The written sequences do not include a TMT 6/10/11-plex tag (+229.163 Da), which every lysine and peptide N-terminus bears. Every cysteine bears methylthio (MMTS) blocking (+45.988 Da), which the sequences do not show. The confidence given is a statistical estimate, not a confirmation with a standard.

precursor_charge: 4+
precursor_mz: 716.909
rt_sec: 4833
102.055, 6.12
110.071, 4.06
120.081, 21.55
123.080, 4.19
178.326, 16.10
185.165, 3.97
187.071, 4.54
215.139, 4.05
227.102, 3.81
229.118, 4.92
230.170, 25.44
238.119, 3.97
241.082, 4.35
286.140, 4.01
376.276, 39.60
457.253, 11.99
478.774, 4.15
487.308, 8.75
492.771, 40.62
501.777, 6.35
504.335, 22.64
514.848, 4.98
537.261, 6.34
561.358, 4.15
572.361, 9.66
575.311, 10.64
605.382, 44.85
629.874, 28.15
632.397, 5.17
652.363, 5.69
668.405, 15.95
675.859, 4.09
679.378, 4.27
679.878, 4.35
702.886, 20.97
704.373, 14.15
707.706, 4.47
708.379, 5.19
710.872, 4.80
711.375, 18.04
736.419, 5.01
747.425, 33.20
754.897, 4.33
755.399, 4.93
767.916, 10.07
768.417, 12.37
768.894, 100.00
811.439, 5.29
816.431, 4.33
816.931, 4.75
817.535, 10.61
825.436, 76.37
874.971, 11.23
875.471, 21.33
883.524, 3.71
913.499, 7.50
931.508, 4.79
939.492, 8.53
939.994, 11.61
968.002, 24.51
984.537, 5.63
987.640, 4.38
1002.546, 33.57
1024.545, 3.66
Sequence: KLGGTIDDCELVEGLVLTQK
ID confidence: firm
Close rivals: n/a
Source protein: T-complex protein 1 subunit delta (Cct4, P80315); Organism: Mus musculus; Observed mass: 2863.607 Da; Order not shown by the fragments: K1-I6, V16-L17
Fragment matches:
m/z 376.276: y(1)
m/z 504.335: y(2)
m/z 605.382: y(3)
m/z 817.535: y(5)
m/z 987.640: y(7)
m/z 514.848: b(6)++
m/z 572.361: b(7)++
m/z 629.874: b(8)++
m/z 704.373: b(9)++
m/z 768.894: b(10)++
m/z 825.436: b(11)++
m/z 874.971: b(12)++
m/z 939.492: b(13)++
m/z 968.002: b(14)++
m/z 1024.545: b(15)++
m/z 487.308: y(2)-NH3
m/z 816.431: b(11)-H2O++
m/z 816.931: b(11)-NH3++
m/z 187.071: internal EG
m/z 215.139: internal TI
m/z 229.118: internal ID
m/z 286.140: internal VEG
m/z 102.055: imm E
m/z 230.170: cleaved tag
m/z 875.471: b(12)++ M+1
m/z 939.994: b(13)++ M+1

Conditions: The sample analysed here came from Mus musculus. Sample conditions: strain: C57BL/6J; material: quadriceps muscle; extract: TiO2 phosphopeptide enrichment (acetyl-lysine flow-through); sex: male; mixed groups: young, aged, aged + Corylin, pooled reference. Proteolysis was carried out with trypsin. Spectra from Orbitrap Fusion Lumos.